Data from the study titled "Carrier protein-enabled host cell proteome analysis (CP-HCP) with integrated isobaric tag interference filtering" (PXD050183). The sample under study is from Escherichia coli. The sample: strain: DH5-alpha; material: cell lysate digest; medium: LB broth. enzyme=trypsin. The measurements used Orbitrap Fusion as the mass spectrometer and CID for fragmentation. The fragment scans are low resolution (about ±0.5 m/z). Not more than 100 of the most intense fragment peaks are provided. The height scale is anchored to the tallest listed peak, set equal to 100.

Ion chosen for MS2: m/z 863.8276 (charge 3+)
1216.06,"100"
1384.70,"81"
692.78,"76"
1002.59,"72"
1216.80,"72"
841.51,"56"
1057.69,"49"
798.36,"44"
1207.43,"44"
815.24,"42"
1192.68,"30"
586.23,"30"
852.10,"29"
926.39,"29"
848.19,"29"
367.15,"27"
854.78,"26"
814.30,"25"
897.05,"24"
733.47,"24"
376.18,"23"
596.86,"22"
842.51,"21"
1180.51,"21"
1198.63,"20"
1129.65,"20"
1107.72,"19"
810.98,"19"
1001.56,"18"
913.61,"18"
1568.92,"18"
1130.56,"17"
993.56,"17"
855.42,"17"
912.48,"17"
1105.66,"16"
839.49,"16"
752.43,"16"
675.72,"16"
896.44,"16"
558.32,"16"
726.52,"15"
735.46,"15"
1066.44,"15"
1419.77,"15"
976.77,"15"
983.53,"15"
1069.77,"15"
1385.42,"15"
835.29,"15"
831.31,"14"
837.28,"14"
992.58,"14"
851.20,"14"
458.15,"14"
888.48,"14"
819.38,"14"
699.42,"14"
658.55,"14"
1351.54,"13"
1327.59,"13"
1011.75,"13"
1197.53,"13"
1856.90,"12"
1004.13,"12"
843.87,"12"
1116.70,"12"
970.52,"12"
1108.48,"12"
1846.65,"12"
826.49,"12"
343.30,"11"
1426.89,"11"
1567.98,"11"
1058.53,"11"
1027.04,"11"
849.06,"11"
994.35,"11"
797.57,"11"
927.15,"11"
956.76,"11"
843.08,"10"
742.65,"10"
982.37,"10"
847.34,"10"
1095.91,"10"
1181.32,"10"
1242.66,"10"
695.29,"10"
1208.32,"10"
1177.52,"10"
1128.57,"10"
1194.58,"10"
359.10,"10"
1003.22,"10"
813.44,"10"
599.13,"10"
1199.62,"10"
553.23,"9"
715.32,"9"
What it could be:
1. [+229.1629]-EVQPDQMINISGSLDK[+229.1629]K[+229.1629] (99%)
Modified residues: a TMT 6/10/11-plex tag on the N-terminus, a TMT 6/10/11-plex tag on K16 and a TMT 6/10/11-plex tag on K17; Cleavages seen: 11 of 16; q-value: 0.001; Taxon: Escherichia coli; Measured neutral mass: 2588.461 Da; Order not fixed by the main ion series: P4-D5, M7-I8, N9-I10, G12-S13, L14-D15
Fragment ions: 1002.59 (y14++), 798.36 (b5), 815.24 (b13++), 1192.68 (y7), 586.23 (b3), 926.39 (b6), 733.47 (y2), 376.18 (y1), 596.86 (y7++), 1107.72 (b16++), 1105.66 (y6), 896.44 (y12++), 558.32 (a3), 1066.44 (y15++), 1419.77 (y9), 458.15 (b2), 699.42 (b10++), 1856.90 (b15), 359.10 (b1), 553.23 (y6++)